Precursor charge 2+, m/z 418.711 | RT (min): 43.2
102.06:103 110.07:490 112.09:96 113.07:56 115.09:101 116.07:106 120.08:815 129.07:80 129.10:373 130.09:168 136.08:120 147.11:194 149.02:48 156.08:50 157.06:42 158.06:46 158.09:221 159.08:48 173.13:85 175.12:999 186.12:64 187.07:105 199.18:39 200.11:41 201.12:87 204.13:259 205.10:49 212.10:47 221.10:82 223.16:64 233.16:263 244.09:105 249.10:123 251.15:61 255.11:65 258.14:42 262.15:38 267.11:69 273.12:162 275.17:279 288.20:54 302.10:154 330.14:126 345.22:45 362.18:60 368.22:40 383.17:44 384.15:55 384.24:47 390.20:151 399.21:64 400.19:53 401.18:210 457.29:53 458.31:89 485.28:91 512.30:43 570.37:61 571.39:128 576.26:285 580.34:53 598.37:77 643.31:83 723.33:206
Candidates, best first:
#1 IFGEDAGK, 99%
PTMs: none
Chemical formula: C37H57N9O13
Monoisotopic mass: 835.4076 Da
Backbone bonds with an ion: 6 of 7
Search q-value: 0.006
Marked peaks:
102.06 103 Imm-E
110.07 490 n/a
112.09 96 n/a
113.07 56 n/a
115.09 101 n/a
116.07 106 n/a
120.08 815 Imm-F
129.07 80 n/a
129.10 373 y1-H2O
130.09 168 y1-NH3
136.08 120 n/a
147.11 194 y1
149.02 48 n/a
156.08 50 n/a
157.06 42 n/a
158.06 46 n/a
158.09 221 n/a
159.08 48 n/a
173.13 85 n/a
175.12 999 n/a
186.12 64 y2-H2O
187.07 105 n/a
199.18 39 n/a
200.11 41 n/a
201.12 87 n/a
204.13 259 y2
205.10 49 n/a
212.10 47 n/a
221.10 82 n/a
223.16 64 n/a
233.16 263 a2
244.09 105 internal-DAG
249.10 123 n/a
251.15 61 n/a
255.11 65 n/a
258.14 42 y3-NH3
262.15 38 n/a
267.11 69 n/a
273.12 162 n/a
275.17 279 y3
288.20 54 n/a
302.10 154 internal-GED
330.14 126 n/a
345.22 45 n/a
362.18 60 n/a
368.22 40 n/a
383.17 44 n/a
384.15 55 n/a
384.24 47 n/a
390.20 151 y4
399.21 64 n/a
400.19 53 n/a
401.18 210 n/a
457.29 53 n/a
458.31 89 n/a
485.28 91 n/a
512.30 43 n/a
570.37 61 n/a
571.39 128 n/a
576.26 285 y6
580.34 53 n/a
598.37 77 n/a
643.31 83 n/a
723.33 206 y7

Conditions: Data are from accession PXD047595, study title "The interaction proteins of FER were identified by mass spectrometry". Taxon: Arabidopsis thaliana. Conditions of this sample: genotype: FER-GFP transgenic; treatment: FER-GFP pull-down. Cleaved with trypsin. Fragmentation: HCD; instrument: Q Exactive Plus.